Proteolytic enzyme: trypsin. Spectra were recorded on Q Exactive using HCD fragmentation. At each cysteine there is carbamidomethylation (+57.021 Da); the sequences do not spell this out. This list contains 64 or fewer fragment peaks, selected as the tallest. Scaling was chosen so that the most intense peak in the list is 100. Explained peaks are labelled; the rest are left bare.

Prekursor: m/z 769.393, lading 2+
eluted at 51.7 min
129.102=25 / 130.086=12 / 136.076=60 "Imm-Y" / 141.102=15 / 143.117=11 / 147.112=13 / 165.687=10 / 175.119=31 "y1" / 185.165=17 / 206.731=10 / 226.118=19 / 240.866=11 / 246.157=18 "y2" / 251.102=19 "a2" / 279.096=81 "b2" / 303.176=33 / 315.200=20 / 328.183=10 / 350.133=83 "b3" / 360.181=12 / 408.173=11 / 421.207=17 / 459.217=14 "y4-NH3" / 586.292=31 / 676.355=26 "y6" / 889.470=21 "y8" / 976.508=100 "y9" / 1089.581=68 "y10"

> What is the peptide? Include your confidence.
YDAVISNVTVTEAR (very strong)

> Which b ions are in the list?
b2 and b3.

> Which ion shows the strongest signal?
The peak at m/z 976.508 comes from y9, that is, the last 9 residues (SNVTVTEAR), charge 1+.

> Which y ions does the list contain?
y1, y2, y6, y8, y9 and y10.